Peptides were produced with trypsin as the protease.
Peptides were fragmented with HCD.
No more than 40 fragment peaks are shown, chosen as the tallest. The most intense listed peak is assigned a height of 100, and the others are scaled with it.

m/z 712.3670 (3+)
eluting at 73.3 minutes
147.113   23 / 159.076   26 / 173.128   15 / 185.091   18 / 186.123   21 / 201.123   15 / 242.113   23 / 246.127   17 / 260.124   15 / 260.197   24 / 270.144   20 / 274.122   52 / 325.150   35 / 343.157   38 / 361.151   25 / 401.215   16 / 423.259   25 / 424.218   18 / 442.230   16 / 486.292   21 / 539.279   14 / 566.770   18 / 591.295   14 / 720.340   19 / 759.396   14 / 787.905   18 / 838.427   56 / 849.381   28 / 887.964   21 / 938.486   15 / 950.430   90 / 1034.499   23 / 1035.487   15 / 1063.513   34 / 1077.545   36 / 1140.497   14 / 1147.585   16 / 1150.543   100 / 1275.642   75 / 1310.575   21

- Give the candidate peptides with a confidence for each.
  1. TGTTVTGGGKPTPEDEAIYIK 99%

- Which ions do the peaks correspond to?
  {"147.11": "y1 +K", "260.20": "y2 +I", "423.26": "y3 +Y", "1077.55": "y9", "539.28": "y9^2+", "1275.64": "y11 +PT", "759.40": "y14^2+ +GGK", "787.91": "y15^2+ +G", "838.43": "y16^2+ +T", "887.96": "y17^2+ +V", "938.49": "y18^2+ +T", "159.08": "b2 +TG", "260.12": "b3 +T", "242.11": "b3-H2O", "343.16": "b4-H2O", "442.23": "b5-H2O"}
Likely co-fragmented peptide: IC(cam)SITEESDLEK [z=2] - b2 274.12, b3 361.15, y5 591.30, y6 720.34, y7 849.38, y8 950.43, y9 1063.51, y10 1150.54, y11 1310.58